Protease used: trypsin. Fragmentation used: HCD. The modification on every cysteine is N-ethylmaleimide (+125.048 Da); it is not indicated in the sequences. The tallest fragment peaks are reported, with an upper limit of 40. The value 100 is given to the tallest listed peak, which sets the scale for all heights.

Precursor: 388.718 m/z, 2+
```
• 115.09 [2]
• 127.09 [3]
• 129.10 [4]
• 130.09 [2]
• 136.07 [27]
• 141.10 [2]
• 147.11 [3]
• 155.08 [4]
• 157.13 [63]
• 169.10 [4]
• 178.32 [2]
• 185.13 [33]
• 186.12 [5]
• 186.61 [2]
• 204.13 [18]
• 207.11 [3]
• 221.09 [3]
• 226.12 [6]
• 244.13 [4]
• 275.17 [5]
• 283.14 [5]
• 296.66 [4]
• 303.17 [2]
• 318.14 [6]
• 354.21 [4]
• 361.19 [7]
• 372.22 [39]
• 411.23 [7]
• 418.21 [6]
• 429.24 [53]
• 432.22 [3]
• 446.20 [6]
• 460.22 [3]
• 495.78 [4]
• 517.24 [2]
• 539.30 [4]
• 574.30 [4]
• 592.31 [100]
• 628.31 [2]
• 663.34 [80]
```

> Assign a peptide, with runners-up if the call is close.
1. IAYGPAGK 99%

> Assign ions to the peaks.
127.09 is internal GP-CO, 129.10 is y1-H2O, 130.09 is y1-NH3, 136.07 is Imm-Y, 141.10 is internal PA-CO, 147.11 is y1, 155.08 is internal GP, 157.13 is a2, 169.10 is internal PA, 185.13 is b2, 186.12 is y2-H2O, 186.61 is y4^2, 204.13 is y2, 221.09 is internal YG, 226.12 is internal GPA, 275.17 is y3, 283.14 is internal GPAG, 296.66 is y6^2, 318.14 is internal YGP, 354.21 is y4-H2O, 372.22 is y4, 429.24 is y5, 592.31 is y6, 663.34 is y7

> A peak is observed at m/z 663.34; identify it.
The peak at m/z 663.34 is y7: the last 7 residues (AYGPAGK), charge 1+.

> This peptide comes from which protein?
FGENESH: predicted gene_8.73 protein (FGENESH: predicted gene_8.73, A0A0K3CIA7, Rhodotorula toruloides), residues 80 to 87 (not unique: other genes encoding it, 1).

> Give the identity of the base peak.
m/z 592.31 = y6; the last 6 residues (YGPAGK), charge 1+.

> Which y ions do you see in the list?
y1, y2, y3, y4, y5, y6 and y7.